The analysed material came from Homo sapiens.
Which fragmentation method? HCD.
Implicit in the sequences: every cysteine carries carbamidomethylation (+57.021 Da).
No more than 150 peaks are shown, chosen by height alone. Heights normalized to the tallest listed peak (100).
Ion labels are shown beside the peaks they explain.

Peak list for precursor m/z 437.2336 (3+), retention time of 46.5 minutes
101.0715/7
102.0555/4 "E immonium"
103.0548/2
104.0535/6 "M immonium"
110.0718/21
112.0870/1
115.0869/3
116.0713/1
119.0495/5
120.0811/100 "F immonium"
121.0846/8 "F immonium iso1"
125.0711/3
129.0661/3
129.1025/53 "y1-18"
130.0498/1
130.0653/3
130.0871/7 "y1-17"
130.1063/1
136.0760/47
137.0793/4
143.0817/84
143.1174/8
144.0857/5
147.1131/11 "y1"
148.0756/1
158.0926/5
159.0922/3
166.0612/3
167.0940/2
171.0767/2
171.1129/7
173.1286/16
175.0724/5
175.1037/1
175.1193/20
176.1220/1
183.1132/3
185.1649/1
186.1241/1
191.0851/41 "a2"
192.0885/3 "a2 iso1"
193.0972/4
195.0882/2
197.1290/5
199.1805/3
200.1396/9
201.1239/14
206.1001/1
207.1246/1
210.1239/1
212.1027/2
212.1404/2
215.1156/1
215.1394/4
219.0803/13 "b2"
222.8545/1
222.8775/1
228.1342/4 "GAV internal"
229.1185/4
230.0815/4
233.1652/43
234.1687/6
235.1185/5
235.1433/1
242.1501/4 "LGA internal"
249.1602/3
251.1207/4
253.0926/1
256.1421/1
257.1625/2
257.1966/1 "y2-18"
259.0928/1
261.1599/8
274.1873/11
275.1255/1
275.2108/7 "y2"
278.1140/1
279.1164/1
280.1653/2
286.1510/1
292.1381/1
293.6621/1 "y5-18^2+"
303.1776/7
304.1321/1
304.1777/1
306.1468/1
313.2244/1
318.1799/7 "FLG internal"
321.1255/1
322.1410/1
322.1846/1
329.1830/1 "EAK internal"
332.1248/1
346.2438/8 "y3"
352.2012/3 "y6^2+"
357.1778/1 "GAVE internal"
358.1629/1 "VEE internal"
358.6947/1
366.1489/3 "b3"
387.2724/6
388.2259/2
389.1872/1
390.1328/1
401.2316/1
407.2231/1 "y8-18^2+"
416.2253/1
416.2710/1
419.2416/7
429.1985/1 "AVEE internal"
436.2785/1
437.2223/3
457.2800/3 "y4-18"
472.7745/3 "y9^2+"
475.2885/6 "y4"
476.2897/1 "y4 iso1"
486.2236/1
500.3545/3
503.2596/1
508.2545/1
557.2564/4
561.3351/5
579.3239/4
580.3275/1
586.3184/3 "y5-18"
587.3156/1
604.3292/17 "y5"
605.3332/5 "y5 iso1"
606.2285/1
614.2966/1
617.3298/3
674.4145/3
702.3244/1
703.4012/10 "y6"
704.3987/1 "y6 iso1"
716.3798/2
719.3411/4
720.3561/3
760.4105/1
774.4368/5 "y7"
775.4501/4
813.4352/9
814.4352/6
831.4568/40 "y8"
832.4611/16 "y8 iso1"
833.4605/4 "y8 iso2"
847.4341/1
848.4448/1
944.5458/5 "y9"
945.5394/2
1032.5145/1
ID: SMFLGAVEEAKK
Estimated probability: 99%
Modifications: none
Molecular formula: C58H96N14O18S
Error: +3.2 ppm
Backbone bonds with an ion: 10 of 11
Taxon: Homo sapiens